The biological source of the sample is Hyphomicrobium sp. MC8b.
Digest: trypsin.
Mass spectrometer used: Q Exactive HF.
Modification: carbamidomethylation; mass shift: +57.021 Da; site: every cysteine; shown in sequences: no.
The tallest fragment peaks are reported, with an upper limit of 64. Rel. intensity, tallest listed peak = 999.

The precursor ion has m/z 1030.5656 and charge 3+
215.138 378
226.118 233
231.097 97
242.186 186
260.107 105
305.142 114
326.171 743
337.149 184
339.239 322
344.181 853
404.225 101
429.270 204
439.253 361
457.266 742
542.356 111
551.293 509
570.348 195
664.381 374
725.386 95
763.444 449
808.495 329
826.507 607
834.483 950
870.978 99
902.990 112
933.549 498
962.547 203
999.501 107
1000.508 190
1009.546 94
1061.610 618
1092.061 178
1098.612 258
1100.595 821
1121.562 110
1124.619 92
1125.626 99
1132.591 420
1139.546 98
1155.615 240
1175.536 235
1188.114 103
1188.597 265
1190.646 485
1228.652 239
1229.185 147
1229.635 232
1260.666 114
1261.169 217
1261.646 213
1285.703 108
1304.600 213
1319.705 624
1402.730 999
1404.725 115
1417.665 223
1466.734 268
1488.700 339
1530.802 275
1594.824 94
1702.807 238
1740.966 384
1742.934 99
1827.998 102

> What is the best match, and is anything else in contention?
  LTELLKQPQFSPLKM[+15.9949]EEQVAVIFAGTR 0.99

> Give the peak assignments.
y13-CH4SO = 1402.73; y8 = 834.48; b3 = 344.18; y20-CH4SO++ = 1100.60; b3-H2O = 326.17; b4 = 457.27; y12 = 1319.71; y10 = 1061.61; b7 = 826.51; y5 = 551.29; y9 = 933.55; y11 = 1190.65; y7 = 763.44; y20++ = 1132.59; y16-CH4SO = 1740.97; b2 = 215.14; y6 = 664.38; b4-H2O = 439.25; b7-H2O = 808.50; int(PLK) = 339.24; y13 = 1466.73; b20-NH3++ = 1155.62; int(QP) = 226.12; y22++ iso1 = 1261.17; a4 = 429.27; b5 = 570.35; int(LK) = 242.19; y22++ = 1260.67; y16++ = 902.99; a5 = 542.36; b11 = 1285.70; y21-NH3++ = 1188.11; y17-CH4SO = 1828.00; y4 = 404.23; int(TE) = 231.10; y14 = 1594.82

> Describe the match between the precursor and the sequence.
From the calculated m/z, 1030.5616, an error of +3.8 ppm follows.

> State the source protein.
ATP synthase subunit alpha (atpA, A0A1I7NTI0, Hyphomicrobium facile), residues 424 to 450 (other genes whose proteins hold it: 1).

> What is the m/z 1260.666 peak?
It is y22++ at m/z 1260.666: the last 22 residues (KQPQFSPLKMEEQVAVIFAGTR), charge 2+.

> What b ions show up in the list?
b2, b3, b4, b5, b7 and b11.